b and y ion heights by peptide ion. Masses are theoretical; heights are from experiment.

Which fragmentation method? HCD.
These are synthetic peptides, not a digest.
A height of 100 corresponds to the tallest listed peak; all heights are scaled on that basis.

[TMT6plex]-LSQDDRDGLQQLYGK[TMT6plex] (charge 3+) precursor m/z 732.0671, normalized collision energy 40
343.254 60 b1
376.276 72 y1
430.286 14 b2
433.297 96 y2
472.754 7 b6²⁺
530.267 20 b7²⁺
558.345 20 b3
558.778 6 b8²⁺
596.361 100 y3
615.320 5 b9²⁺
673.372 71 b4
679.349 22 b10²⁺
703.901 44 y10²⁺
709.445 46 y4
743.378 38 b11²⁺
761.415 57 y11²⁺
788.399 49 b5
799.920 15 b12²⁺
837.503 22 y5
881.452 8 b13²⁺
882.958 10 y13²⁺
909.963 7 b14²⁺
926.474 24 y14²⁺
944.500 6 b6
965.562 10 y6
1059.527 10 b7
1078.646 3 y7
1135.667 15 y8
1229.632 8 b9
1250.694 14 y9
1357.691 7 b10
1485.750 4 b11

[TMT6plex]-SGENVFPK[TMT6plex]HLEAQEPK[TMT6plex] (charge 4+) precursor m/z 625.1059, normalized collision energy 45
237.168 7 y2²⁺
317.202 9 b1
374.224 10 b2
376.276 32 y1
473.328 76 y2
485.610 3 b9³⁺
503.266 35 b3
602.371 9 y3
617.309 100 b4
659.382 17 b8²⁺
716.378 39 b5
727.911 4 b9²⁺
730.430 2 y4
784.453 1 b10²⁺
801.467 5 y5
848.975 1 b11²⁺
863.446 13 b6
930.509 2 y6
960.499 1 b7
1043.593 1 y7

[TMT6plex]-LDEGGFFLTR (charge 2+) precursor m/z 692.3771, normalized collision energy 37
175.119 100 y1
276.167 13 y2
343.254 43 b1
389.251 8 y3
458.281 61 b2
536.319 6 y4
587.324 16 b3
644.345 7 b4
701.367 45 b5
740.409 4 y6
797.430 32 y7
848.435 66 b6
926.473 52 y8
995.504 40 b7
1041.500 27 y9
1108.588 11 b8
1209.635 11 b9

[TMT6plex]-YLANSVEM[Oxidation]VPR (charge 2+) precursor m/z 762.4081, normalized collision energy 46
175.119 57 y1
272.172 64 y2
324.163 3 y5²⁺
371.240 19 y3
393.234 100 b1
506.318 60 b2
577.355 47 b3
691.398 46 b4
778.430 48 b5
877.498 14 b6
1006.541 19 b7

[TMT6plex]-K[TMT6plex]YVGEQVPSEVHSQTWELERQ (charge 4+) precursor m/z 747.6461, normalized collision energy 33
147.076 17 y1
294.218 7 b1²⁺
303.178 8 y2
375.749 7 b2²⁺
425.284 12 b3²⁺
432.220 5 y3
453.794 3 b4²⁺
518.316 15 b5²⁺
545.304 8 y4
582.345 54 b6²⁺
587.428 3 b1
604.673 27 b12³⁺
631.879 100 b7²⁺
633.684 22 b13³⁺
657.315 24 y10²⁺
674.347 17 y5
676.370 14 b14³⁺
680.405 3 b8²⁺
706.849 14 y11²⁺
710.053 12 b15³⁺
723.922 12 b9²⁺
788.443 75 b10²⁺
815.093 8 b17³⁺
837.977 46 b11²⁺
860.426 17 y6
863.413 8 y14²⁺
906.506 3 b12²⁺
961.474 22 y7
1035.624 3 b5
1089.532 17 y8
1163.682 5 b6
1176.564 39 y9
1262.751 8 b7
1313.623 7 y10
1725.819 3 y14

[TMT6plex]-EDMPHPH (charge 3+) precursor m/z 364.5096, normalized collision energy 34
156.077 26 y1
195.598 2 y3²⁺
244.124 8 y4²⁺
253.130 52 y2
359.213 18 b1
390.188 3 y3
474.240 100 b2
487.241 4 y4
605.280 12 b3

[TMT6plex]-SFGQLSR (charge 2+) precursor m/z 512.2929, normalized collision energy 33
175.119 100 y1
262.151 10 y2
317.202 28 b1
375.235 6 y3
464.271 17 b2
521.292 26 b3
560.315 17 y5
649.351 91 b4
707.383 21 y6
762.435 42 b5
849.467 33 b6

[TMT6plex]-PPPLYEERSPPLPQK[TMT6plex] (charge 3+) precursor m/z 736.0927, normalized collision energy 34
301.197 12 y3²⁺
327.223 12 b1
376.276 39 y1
424.276 3 b2
454.792 40 y6²⁺
498.308 2 y7²⁺
504.334 5 y2
576.359 24 y8²⁺
601.387 100 y3
606.335 46 b8²⁺
634.413 17 b4
640.880 79 y9²⁺
649.851 33 b9²⁺
705.401 2 y10²⁺
714.471 9 y4
746.904 5 b11²⁺
786.933 5 y11²⁺
797.476 14 b5
803.446 13 b12²⁺
811.524 19 y5
892.001 19 y13²⁺
908.577 44 y6
926.518 24 b6
940.528 61 y14²⁺
995.609 12 y7
1055.561 8 b7

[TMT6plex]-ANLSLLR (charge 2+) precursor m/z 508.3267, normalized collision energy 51
175.119 85 y1
288.203 6 y2
301.207 33 b1
401.287 3 y3
415.250 100 b2
488.319 5 y4
528.334 50 b3
601.403 3 y5
615.366 39 b4
715.446 2 y6
728.450 2 b5